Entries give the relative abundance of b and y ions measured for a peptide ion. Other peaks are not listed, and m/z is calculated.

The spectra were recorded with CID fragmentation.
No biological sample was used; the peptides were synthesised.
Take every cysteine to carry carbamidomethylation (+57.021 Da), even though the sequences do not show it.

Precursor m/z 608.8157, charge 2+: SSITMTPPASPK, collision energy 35
[175.071, 17] = b2
[244.166, 117] = y2
[288.155, 44] = b3
[331.198, 129] = y3
[349.198, 21] = y7++
[389.203, 141] = b4
[402.235, 32] = y4
[465.242, 25] = y9++
[499.287, 76] = y5
[520.244, 279] = b5
[521.784, 193] = y10++
[565.300, 70] = y11++
[596.340, 999] = y6
[621.291, 193] = b6
[697.388, 831] = y7
[718.344, 23] = b7
[815.397, 299] = b8
[828.428, 278] = y8
[886.434, 138] = b9
[929.476, 415] = y9
[973.466, 175] = b10
[1042.560, 29] = y10
[1070.519, 46] = b11

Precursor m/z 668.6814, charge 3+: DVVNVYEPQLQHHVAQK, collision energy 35
[215.103, 47] = b2
[223.142, 3] = y4++
[275.171, 1] = y2
[314.171, 39] = b3
[346.208, 2] = y3
[360.201, 4] = y6++
[424.230, 2] = y7++
[428.214, 64] = b4
[445.277, 3] = y4
[527.282, 159] = b5
[544.802, 2] = y9++
[582.336, 4] = y5
[593.328, 242] = y10++
[657.849, 90] = y11++
[690.346, 10] = b6
[711.854, 1] = b12++
[719.395, 3] = y6
[739.381, 999] = y12++
[780.384, 9] = b13++
[788.915, 195] = y13++
[819.388, 20] = b7
[845.937, 636] = y14++
[895.471, 391] = y15++
[929.466, 3] = b16++
[945.005, 5] = y16++
[1044.500, 1] = b9
[1185.649, 3] = y10

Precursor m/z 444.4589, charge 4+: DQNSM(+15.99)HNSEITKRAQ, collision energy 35
[147.076, 73] = y1
[168.108, 5] = y4+++
[218.114, 10] = y2
[239.485, 9] = y6+++
[244.093, 173] = b2
[282.500, 91] = y7+++
[302.182, 27] = y5++
[311.510, 24] = y8+++
[349.524, 32] = y9+++
[358.724, 177] = y6++
[365.135, 18] = b6++
[374.215, 64] = y3
[395.211, 86] = y10+++
[422.156, 839] = b7++
[423.246, 492] = y7++
[444.223, 5] = y11+++
[465.672, 58] = b8++
[466.762, 999] = y8++
[473.233, 433] = y12+++
[502.310, 760] = y4
[511.248, 911] = y13+++
[523.783, 816] = y9++
[553.934, 89] = y14+++
[586.735, 223] = b10++
[592.203, 233] = b5
[592.313, 233] = y10++
[603.357, 49] = y5
[637.259, 21] = b11++
[665.830, 26] = y11++
[709.346, 2] = y12++
[716.441, 11] = y6
[729.262, 2] = b6
[766.368, 2] = y13++
[779.357, 1] = b13++
[814.876, 1] = b14++
[830.397, 2] = y14++
[845.484, 1] = y7
[932.516, 7] = y8
[1059.380, 1] = b9

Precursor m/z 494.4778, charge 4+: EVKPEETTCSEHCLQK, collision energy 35
[147.113, 4] = y1
[179.110, 2] = b3++
[229.118, 27] = b2
[229.120, 27] = y5+++
[272.134, 27] = y6+++
[275.171, 7] = y2
[292.158, 5] = b5++
[301.145, 3] = y7+++
[343.176, 13] = y5++
[354.488, 29] = y8+++
[357.213, 6] = b3
[388.171, 129] = y9+++
[388.255, 129] = y3
[407.203, 17] = b7++
[407.697, 38] = y6++
[421.853, 344] = y10+++
[451.213, 86] = y7++
[454.266, 30] = b4
[457.727, 21] = b8++
[464.868, 51] = y11+++
[476.542, 274] = b12+++
[507.882, 12] = y12+++
[531.229, 452] = y8++
[540.233, 19] = y13+++
[548.286, 12] = y4
[567.580, 12] = b14+++
[581.753, 676] = y9++
[582.931, 182] = y14+++
[583.309, 182] = b5
[610.266, 16] = b15+++
[615.954, 44] = y15+++
[632.276, 999] = y10++
[645.780, 3] = b11++
[685.345, 10] = y5
[696.798, 96] = y11++
[712.351, 7] = b6
[714.309, 5] = b12++
[794.324, 4] = b13++
[813.399, 13] = b7
[814.388, 5] = y6
[901.420, 3] = y7
[1161.509, 1] = b10

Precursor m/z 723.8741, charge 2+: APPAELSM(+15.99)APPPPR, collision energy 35
[266.150, 18] = b3
[272.172, 14] = y2
[337.187, 21] = b4
[369.224, 81] = y3
[391.205, 1] = y7++
[466.230, 288] = b5
[466.277, 288] = y4
[491.263, 1] = y9++
[563.330, 999] = y5
[579.314, 126] = b6
[591.303, 11] = y11++
[634.367, 208] = y6
[639.829, 244] = y12++
[666.346, 45] = b7
[688.356, 366] = y13++
[781.403, 75] = y7
[813.381, 152] = b8
[868.435, 196] = y8
[884.418, 802] = b9
[981.471, 281] = b10
[981.519, 281] = y9
[1078.524, 77] = b11
[1110.561, 59] = y10
[1175.577, 21] = b12
[1181.598, 22] = y11
[1272.629, 11] = b13
[1278.651, 295] = y12

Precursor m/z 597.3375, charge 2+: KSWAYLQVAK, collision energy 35
[216.134, 29] = b2
[218.150, 63] = y2
[317.218, 50] = y3
[318.661, 5] = b5++
[361.216, 2] = y6++
[375.203, 50] = b6++
[396.734, 1] = y7++
[402.214, 27] = b3
[439.232, 22] = b7++
[445.277, 78] = y4
[473.251, 59] = b4
[488.766, 59] = b8++
[489.774, 31] = y8++
[524.285, 5] = b9++
[533.290, 22] = y9++
[558.361, 136] = y5
[636.314, 63] = b5
[721.424, 280] = y6
[749.398, 83] = b6
[792.461, 309] = y7
[877.457, 95] = b7
[976.525, 155] = b8
[978.541, 439] = y8
[1047.562, 260] = b9
[1065.573, 999] = y9

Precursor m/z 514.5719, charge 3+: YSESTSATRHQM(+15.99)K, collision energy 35
[147.113, 4] = y1
[251.103, 117] = b2
[294.148, 6] = y2
[358.187, 9] = y5++
[380.145, 18] = b3
[444.229, 22] = y7++
[467.177, 36] = b4
[487.745, 136] = y8++
[492.225, 58] = b9++
[538.269, 68] = y9++
[560.755, 6] = b10++
[568.225, 3] = b5
[581.785, 399] = y10++
[624.784, 27] = b11++
[646.307, 999] = y11++
[655.257, 27] = b6
[689.823, 624] = y12++
[698.302, 74] = b12++
[715.367, 7] = y5
[726.294, 1] = b7
[816.414, 2] = y6
[827.342, 2] = b8
[983.443, 2] = b9
[1075.531, 2] = y9
[1120.502, 1] = b10

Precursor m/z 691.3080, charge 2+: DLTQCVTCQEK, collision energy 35
[229.118, 53] = b2
[276.155, 61] = y2
[330.166, 89] = b3
[333.150, 2] = y5++
[404.214, 79] = y3
[458.225, 80] = b4
[526.729, 283] = y8++
[564.245, 358] = y4
[577.252, 999] = y9++
[618.255, 147] = b5
[633.794, 57] = y10++
[665.292, 794] = y5
[717.324, 207] = b6
[764.361, 276] = y6
[818.371, 145] = b7
[924.391, 786] = y7
[978.402, 87] = b8
[1052.450, 250] = y8
[1106.460, 85] = b9
[1153.498, 102] = y9
[1235.503, 212] = b10

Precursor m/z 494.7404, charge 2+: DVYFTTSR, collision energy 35
[175.119, 15] = y1
[215.103, 287] = b2
[232.627, 2] = y4++
[262.151, 36] = y2
[306.161, 6] = y5++
[363.199, 114] = y3
[378.166, 232] = b3
[387.693, 308] = y6++
[437.227, 31] = y7++
[464.246, 317] = y4
[525.234, 135] = b4
[611.315, 521] = y5
[626.282, 75] = b5
[727.330, 18] = b6
[774.378, 999] = y6
[814.362, 10] = b7
[873.446, 1] = y7

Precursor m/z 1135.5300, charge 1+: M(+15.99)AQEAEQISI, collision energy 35
[332.218, 1] = y3
[347.138, 13] = b3
[460.277, 17] = y4
[476.181, 31] = b4
[547.218, 52] = b5
[589.319, 28] = y5
[660.356, 27] = y6
[676.261, 98] = b6
[789.399, 44] = y7
[804.319, 220] = b7
[917.403, 999] = b8
[917.457, 999] = y8
[988.495, 2] = y9
[1004.435, 246] = b9